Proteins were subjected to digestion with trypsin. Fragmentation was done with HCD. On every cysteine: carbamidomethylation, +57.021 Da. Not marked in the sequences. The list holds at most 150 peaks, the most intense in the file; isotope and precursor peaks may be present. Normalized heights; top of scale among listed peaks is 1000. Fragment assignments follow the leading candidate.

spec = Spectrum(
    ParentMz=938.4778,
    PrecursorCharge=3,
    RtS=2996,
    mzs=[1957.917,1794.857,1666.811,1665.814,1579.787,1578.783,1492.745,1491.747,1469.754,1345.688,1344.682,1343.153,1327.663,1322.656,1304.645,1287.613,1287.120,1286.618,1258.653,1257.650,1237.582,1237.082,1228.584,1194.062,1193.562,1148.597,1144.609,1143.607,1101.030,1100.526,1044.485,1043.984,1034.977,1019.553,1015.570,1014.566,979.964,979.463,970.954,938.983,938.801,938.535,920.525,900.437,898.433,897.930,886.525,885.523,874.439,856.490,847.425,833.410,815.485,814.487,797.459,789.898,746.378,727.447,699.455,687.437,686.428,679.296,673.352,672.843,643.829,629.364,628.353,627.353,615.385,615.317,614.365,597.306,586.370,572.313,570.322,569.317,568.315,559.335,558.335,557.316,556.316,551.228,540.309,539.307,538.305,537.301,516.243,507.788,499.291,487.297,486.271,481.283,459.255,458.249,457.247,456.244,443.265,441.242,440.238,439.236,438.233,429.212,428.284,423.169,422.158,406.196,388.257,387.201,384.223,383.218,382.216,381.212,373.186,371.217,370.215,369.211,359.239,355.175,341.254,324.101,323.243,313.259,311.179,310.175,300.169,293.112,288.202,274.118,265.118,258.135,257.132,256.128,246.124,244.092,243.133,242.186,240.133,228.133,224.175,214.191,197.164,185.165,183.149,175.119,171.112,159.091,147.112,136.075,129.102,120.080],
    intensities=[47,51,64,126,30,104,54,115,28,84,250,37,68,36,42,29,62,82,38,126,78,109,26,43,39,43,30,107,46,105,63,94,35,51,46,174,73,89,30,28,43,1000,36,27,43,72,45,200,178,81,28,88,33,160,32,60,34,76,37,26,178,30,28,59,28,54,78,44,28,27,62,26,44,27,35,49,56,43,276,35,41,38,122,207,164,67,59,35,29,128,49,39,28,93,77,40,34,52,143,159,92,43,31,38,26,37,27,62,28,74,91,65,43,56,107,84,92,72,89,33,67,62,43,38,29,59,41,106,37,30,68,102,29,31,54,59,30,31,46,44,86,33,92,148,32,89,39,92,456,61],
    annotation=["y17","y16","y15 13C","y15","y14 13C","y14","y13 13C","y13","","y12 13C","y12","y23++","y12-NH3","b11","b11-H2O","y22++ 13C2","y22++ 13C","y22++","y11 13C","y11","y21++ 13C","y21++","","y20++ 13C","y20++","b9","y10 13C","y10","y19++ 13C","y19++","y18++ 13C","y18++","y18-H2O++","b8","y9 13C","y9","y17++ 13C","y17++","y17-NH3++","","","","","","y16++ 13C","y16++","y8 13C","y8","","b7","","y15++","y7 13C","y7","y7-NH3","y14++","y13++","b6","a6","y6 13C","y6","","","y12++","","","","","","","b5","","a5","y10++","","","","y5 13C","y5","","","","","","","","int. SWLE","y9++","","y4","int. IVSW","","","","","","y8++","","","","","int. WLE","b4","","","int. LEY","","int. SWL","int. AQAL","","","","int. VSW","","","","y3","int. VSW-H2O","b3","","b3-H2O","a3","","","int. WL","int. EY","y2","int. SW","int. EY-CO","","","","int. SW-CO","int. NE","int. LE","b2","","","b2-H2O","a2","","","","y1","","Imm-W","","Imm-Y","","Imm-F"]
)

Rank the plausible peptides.
KIVSWLEYESSFSNEEAQKAQALR
Posterior probability: 99%